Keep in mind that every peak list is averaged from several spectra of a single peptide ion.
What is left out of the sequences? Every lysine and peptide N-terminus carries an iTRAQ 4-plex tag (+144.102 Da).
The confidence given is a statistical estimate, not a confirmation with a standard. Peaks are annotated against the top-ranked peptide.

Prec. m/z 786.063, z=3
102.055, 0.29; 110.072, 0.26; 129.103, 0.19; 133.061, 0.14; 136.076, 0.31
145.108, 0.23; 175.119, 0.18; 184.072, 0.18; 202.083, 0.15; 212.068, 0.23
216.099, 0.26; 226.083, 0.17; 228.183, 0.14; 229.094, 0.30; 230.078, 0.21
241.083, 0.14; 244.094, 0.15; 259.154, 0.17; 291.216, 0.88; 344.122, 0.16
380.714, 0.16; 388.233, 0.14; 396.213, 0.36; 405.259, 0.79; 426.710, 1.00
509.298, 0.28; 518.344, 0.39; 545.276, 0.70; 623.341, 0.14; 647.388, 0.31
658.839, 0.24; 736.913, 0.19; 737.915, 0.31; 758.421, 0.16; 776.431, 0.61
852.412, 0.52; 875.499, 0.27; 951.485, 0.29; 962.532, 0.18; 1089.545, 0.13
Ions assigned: 102.055 is immonium E, 110.072 is immonium H, 145.108 is cleaved tag, 184.072 is int(NS-H2O), 202.083 is int(NS), 216.099 is int(SQ), 229.094 is int(NN), 230.078 is int(ND), 259.154 is b1, 291.216 is y1, 344.122 is int(NND), 388.233 is y2-NH3, 396.213 is b2, 405.259 is y2, 426.710 is b6++, 509.298 is b3, 518.344 is y3, 623.341 is b4, 647.388 is y4, 758.421 is y5-H2O, 776.431 is y5, 852.412 is b6, 875.499 is y6, 951.485 is b7, 962.532 is y7
Leading candidate: NHINNDVSQNNSVEEINK (0.99)
Molecular formula: C91[13C]6H158N30[15N]2O36; Calculated monoisotopic mass: 2355.1658 Da; Matched intensity: 72%; Residues the ladder does not order: N5-D6, S8-N11

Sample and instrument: Organism of origin: Plasmodium falciparum. Fragmentation was carried out by HCD.